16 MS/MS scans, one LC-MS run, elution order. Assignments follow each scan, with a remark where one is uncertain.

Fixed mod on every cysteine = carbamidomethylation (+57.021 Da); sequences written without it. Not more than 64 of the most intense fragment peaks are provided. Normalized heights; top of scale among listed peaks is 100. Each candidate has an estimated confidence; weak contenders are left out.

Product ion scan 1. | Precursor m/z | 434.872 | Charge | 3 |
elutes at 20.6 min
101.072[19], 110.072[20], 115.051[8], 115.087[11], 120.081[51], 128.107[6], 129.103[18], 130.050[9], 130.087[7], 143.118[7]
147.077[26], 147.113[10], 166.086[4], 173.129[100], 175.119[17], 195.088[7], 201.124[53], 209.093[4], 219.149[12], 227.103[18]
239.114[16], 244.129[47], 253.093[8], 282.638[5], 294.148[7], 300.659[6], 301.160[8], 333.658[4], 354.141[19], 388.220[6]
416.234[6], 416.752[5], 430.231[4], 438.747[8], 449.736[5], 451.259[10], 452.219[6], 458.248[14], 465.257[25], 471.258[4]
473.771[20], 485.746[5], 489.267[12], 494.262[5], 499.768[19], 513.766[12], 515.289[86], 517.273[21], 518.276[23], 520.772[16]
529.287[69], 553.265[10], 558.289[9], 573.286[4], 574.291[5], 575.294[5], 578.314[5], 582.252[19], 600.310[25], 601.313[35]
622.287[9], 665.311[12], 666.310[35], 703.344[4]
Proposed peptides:
#1 DITHDPATGTM(+15.99)K	0.90
Fragment annotation: 110.072 [immonium H], 129.103 [y(1)-H2O], 130.087 [y(1)-NH3], 147.113 [y(1)], 201.124 [a(2)], 294.148 [y(2)], 388.220 [y(4)-CH4SO], 452.219 [y(4)], 489.267 [y(5)-CH4SO], 553.265 [y(5)], 582.252 [b(5)], 703.344 [y(7)-H2O]

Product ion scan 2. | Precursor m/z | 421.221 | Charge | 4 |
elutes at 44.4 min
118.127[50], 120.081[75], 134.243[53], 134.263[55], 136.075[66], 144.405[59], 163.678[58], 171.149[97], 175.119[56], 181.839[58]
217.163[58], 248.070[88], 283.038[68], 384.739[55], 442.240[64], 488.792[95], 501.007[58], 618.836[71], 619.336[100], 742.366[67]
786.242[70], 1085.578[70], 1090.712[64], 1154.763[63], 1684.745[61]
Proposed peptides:
#1 VVSCMEHAVAAVRPR	0.90
Fragment annotation: 171.149 [a(2)], 175.119 [y(1)], 384.739 [y(7)^2], 488.792 [y(9)^2], 618.836 [y(11)^2], 619.336 [y(11)^2 iso1], 742.366 [y(13)^2]

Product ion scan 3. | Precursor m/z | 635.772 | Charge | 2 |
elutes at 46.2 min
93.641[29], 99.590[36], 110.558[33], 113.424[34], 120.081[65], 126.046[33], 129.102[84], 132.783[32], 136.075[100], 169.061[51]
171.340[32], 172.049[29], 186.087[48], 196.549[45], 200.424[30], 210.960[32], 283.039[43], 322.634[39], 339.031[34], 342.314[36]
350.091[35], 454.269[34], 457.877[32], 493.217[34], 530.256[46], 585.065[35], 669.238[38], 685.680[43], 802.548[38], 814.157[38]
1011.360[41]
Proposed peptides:
#1 GQYDYNYGYK	0.60
#2 anything else	0.40
Fragment annotation: 129.102 [y(1)-H2O], 136.075 [immonium Y], 169.061 [b(2)-NH3], 186.087 [b(2)], 530.256 [y(4)]

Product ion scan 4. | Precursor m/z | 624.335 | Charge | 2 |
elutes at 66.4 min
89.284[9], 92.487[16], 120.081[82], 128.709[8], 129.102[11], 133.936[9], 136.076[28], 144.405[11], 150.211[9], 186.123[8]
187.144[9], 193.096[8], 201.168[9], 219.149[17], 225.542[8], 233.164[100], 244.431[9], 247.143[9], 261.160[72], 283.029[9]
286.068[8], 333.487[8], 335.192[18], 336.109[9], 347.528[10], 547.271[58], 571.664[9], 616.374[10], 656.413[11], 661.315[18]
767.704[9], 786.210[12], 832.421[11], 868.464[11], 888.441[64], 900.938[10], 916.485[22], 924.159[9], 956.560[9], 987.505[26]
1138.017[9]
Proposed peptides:
#1 IFVGGLNPDTSK	0.90
Fragment annotation: 120.081 [immonium F], 129.102 [y(1)-H2O], 219.149 [FV-CO internal], 233.164 [a(2)], 247.143 [FV internal], 261.160 [b(2)], 335.192 [y(3)], 547.271 [y(5)], 661.315 [y(6)], 888.441 [y(9)], 987.505 [y(10)]

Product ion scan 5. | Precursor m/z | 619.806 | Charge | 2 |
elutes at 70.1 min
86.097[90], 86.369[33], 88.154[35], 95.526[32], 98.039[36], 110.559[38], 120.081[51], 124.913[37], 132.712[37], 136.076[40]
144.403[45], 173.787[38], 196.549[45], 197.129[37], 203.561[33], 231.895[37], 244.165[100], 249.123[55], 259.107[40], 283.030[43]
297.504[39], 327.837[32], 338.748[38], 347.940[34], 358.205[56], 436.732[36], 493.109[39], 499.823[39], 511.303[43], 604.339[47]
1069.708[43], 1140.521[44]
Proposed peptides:
#1 EFGATEFVNPK	0.90
Fragment annotation: 120.081 [immonium F], 244.165 [y(2)], 249.123 [a(2)], 259.107 [b(2)-H2O], 358.205 [y(3)], 604.339 [y(5)]

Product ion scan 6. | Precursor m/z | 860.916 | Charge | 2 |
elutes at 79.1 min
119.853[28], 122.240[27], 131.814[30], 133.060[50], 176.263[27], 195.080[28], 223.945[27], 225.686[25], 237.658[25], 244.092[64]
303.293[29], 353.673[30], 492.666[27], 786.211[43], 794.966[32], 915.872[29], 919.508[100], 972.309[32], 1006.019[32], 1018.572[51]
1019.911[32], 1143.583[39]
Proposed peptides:
#1 DQTDDQVTIDSALATK	0.60
#2 anything else	0.40
Fragment annotation: 244.092 [b(2)], 919.508 [y(9)], 1018.572 [y(10)]

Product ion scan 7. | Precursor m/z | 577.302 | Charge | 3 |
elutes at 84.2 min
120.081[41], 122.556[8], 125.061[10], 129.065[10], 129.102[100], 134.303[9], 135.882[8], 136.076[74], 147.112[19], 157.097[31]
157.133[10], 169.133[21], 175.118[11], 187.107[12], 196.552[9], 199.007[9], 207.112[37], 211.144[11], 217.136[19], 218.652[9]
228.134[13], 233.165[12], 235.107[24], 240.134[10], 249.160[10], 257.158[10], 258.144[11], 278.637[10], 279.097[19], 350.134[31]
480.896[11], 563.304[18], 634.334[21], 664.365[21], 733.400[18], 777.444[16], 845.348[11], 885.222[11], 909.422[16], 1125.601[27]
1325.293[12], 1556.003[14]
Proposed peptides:
#1 GVAYDVPNHIFLEQK	0.90
Fragment annotation: 120.081 [immonium F], 129.102 [a(2)], 136.076 [immonium Y], 147.112 [y(1)], 157.097 [b(2)], 207.112 [AY-CO internal], 228.134 [b(3)], 235.107 [AY internal], 257.158 [y(2)-H2O], 258.144 [y(2)-NH3], 279.097 [YD internal], 350.134 [AYD internal], 563.304 [y(9)^2], 664.365 [y(5)], 777.444 [y(6)], 1125.601 [y(9)]

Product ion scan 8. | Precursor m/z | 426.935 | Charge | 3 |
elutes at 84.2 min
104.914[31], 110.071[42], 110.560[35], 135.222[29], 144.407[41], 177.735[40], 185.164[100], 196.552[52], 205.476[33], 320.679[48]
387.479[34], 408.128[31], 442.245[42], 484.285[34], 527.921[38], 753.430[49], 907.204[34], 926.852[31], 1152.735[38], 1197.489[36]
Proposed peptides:
#1 VLVTLLHSLQR	0.90
Fragment annotation: 110.071 [immonium H], 185.164 [a(2)], 320.679 [y(5)^2], 484.285 [y(8)^2], 753.430 [y(6)]

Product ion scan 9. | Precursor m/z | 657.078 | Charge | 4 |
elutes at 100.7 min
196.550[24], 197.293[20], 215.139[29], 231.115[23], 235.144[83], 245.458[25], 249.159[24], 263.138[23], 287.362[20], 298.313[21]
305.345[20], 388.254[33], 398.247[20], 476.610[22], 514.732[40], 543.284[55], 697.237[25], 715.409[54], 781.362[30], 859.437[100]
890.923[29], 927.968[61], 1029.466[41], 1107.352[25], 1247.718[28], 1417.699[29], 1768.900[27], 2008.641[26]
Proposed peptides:
#1 VYLEEHHPDRVQEFMAGAQGALK	0.60
#2 anything else	0.40
Fragment annotation: 235.144 [a(2)], 263.138 [b(2)], 388.254 [y(4)], 715.409 [y(8)], 859.437 [y(16)^2], 927.968 [y(17)^2]

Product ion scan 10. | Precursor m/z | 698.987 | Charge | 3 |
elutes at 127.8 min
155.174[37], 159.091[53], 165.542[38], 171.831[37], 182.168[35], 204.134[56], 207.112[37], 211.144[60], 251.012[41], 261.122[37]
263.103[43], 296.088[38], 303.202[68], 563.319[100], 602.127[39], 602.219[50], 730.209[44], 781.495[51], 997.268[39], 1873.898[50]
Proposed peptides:
#1 YAQDFGLVDESCFPYVGK	0.60
#2 anything else	0.40
Fragment annotation: 204.134 [y(2)], 207.112 [a(2)], 303.202 [y(3)], 563.319 [y(5)]

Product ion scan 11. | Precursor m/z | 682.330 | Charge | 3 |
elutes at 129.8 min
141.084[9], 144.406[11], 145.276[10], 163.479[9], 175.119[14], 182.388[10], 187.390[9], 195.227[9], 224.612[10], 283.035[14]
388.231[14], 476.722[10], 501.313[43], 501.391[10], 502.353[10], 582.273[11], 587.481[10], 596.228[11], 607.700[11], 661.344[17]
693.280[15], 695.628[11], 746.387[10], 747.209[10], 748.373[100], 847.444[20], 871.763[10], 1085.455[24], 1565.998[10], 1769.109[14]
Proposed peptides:
#1 ASSFPHDVEDLVSCLNVR	0.90
Fragment annotation: 175.119 [y(1)], 388.231 [y(3)], 501.313 [y(4)], 661.344 [y(5)], 693.280 [PHDVED internal], 748.373 [y(6)], 847.444 [y(7)], 1085.455 [b(10)]

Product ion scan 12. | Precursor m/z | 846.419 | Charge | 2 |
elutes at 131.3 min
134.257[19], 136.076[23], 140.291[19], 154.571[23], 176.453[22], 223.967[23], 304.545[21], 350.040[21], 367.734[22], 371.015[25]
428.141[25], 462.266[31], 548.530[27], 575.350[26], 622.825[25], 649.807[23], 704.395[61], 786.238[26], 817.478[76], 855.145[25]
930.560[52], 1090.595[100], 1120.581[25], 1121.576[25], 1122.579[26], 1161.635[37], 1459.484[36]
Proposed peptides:
#1 GAGTDEACLIEILSSR	0.90
Fragment annotation: 462.266 [y(4)], 575.350 [y(5)], 704.395 [y(6)], 817.478 [y(7)], 930.560 [y(8)], 1090.595 [y(9)], 1161.635 [y(10)]

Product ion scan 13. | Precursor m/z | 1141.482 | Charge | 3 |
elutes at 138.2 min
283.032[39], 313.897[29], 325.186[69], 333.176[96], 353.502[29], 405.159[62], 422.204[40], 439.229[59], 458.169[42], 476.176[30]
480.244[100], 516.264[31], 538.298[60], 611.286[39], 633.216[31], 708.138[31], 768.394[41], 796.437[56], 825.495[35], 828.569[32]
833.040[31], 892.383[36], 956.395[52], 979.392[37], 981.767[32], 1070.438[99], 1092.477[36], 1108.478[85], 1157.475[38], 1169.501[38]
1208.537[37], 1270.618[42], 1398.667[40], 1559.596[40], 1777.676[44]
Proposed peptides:
#1 TGAMDVCPFIPVQNVSM(+15.99)DDCVNCANMFGEK	0.80
#2 TGAM(+15.99)DVCPFIPVQNVSMDDCVNCANMFGEK	0.10
These differ only in where the modification sits.
Fragment annotation, taking the likeliest candidate: 325.186 [PVQ internal], 333.176 [y(3)], 405.159 [CPF internal], 439.229 [PVQN internal], 458.169 [b(5)-H2O], 476.176 [b(5)], 480.244 [y(4)], 538.298 [PVQNV internal], 611.286 [y(5)], 956.395 [y(8)], 979.392 [b(9)], 1070.438 [y(9)], 1092.477 [b(10)], 1157.475 [y(20)-NH3^2], 1169.501 [y(10)], 1398.667 [b(13)-H2O], 1559.596 [y(13)]

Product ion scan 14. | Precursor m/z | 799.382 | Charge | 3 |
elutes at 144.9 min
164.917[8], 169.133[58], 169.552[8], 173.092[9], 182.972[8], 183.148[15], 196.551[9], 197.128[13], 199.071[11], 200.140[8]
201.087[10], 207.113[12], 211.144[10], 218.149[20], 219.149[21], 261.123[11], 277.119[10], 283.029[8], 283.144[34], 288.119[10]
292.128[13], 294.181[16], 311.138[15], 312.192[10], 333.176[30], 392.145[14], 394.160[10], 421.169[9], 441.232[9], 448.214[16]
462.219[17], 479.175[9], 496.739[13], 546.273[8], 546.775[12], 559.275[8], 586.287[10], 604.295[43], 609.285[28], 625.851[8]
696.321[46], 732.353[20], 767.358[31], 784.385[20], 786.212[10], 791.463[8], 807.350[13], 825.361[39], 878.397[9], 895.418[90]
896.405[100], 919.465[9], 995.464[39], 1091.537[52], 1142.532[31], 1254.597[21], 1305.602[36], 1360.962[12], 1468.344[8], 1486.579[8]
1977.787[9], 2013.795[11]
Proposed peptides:
#1 YPITEYQPVYFVAESFEDAK	0.98
Fragment annotation: 169.133 [PV-CO internal], 173.092 [AE-CO internal], 183.148 [PI-CO internal], 197.128 [PV internal], 200.140 [y(2)-H2O], 201.087 [AE internal], 211.144 [PI internal], 218.149 [y(2)], 261.123 [b(2)], 277.119 [FE internal], 283.144 [YF-CO internal], 288.119 [AES internal], 292.128 [YQ internal], 294.181 [PIT-H2O internal], 311.138 [YF internal], 312.192 [PIT internal], 333.176 [y(3)], 392.145 [FED internal], 394.160 [TEY internal], 421.169 [EYQ internal], 441.232 [PITE internal], 462.219 [y(4)], 479.175 [SFED internal], 586.287 [b(5)-H2O], 604.295 [b(5)], 609.285 [y(5)], 696.321 [y(6)], 732.353 [PITEYQ internal], 767.358 [b(6)], 807.350 [y(7)-H2O], 825.361 [y(7)], 878.397 [b(7)-NH3], 895.418 [b(7)], 896.405 [y(8)], 995.464 [y(9)], 1091.537 [b(9)], 1142.532 [y(10)], 1254.597 [b(10)], 1305.602 [y(11)]

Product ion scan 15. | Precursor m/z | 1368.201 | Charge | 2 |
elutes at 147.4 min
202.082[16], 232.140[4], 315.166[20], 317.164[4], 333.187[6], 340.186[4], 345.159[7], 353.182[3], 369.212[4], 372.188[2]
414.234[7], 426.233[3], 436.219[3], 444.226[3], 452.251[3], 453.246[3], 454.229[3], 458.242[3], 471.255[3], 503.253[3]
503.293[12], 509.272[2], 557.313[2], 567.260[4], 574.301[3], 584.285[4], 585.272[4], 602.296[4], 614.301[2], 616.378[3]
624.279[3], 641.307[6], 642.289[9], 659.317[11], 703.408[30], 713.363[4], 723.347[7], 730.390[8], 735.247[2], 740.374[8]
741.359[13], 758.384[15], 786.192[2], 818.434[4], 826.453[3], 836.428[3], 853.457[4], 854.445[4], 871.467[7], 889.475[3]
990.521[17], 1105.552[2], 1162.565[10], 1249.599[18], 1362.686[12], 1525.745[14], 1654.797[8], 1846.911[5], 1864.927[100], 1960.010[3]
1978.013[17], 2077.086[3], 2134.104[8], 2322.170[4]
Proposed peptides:
#1 SNLVGMGVIPLEYLSGDTADSLGLTGR	0.99
Fragment annotation: 202.082 [b(2)], 232.140 [y(2)], 315.166 [b(3)], 333.187 [y(3)], 340.186 [PLE internal], 345.159 [VGMG internal], 414.234 [b(4)], 453.246 [b(5)-H2O], 454.229 [b(5)-NH3], 471.255 [b(5)], 503.253 [PLEY internal], 503.293 [y(5)], 574.301 [a(6)], 584.285 [b(6)-H2O], 585.272 [b(6)-NH3], 602.296 [b(6)], 616.378 [y(6)], 641.307 [b(7)-H2O], 642.289 [b(7)-NH3], 659.317 [b(7)], 703.408 [y(7)], 730.390 [a(8)], 740.374 [b(8)-H2O], 741.359 [b(8)-NH3], 758.384 [b(8)], 818.434 [y(8)], 853.457 [b(9)-H2O], 854.445 [b(9)-NH3], 871.467 [b(9)], 889.475 [y(9)], 990.521 [y(10)], 1105.552 [y(11)], 1162.565 [y(12)], 1249.599 [y(13)], 1362.686 [y(14)], 1525.745 [y(15)], 1654.797 [y(16)], 1846.911 [b(18)], 1864.927 [y(18)], 1960.010 [y(19)-H2O], 1978.013 [y(19)], 2077.086 [y(20)], 2134.104 [y(21)], 2322.170 [y(23)]

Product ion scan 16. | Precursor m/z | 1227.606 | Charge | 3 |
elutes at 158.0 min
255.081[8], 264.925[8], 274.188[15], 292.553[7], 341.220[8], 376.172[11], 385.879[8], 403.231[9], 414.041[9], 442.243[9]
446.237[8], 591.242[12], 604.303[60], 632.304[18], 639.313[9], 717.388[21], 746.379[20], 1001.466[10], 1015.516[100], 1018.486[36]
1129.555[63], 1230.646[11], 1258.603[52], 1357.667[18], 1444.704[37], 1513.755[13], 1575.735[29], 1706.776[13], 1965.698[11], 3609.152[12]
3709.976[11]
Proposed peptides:
#1 TLCTDVTNILVNFLAADLMMSVENPSNISNEVR	0.90
Fragment annotation: 274.188 [y(2)], 341.220 [NIL internal], 376.172 [LMM internal], 403.231 [y(3)], 446.237 [NFLA internal], 591.242 [b(5)], 604.303 [y(5)], 717.388 [y(6)], 1001.466 [b(9)-NH3], 1015.516 [y(9)], 1018.486 [b(9)], 1129.555 [y(10)], 1230.646 [b(11)], 1258.603 [y(11)], 1357.667 [y(12)], 1444.704 [y(13)], 1575.735 [y(14)], 1706.776 [y(15)]

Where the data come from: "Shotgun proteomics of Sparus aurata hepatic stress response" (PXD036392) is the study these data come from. The sample comes from Sparus aurata. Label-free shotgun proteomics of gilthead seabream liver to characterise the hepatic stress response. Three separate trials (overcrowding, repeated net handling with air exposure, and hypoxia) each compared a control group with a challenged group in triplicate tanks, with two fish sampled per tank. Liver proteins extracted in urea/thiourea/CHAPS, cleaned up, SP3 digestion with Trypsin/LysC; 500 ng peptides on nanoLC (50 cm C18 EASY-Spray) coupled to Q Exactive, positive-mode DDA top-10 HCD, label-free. Experimental condition: material: liver; trial: net handling; time: 45 days. The protease used was trypsin. The measurements were made on Q Exactive.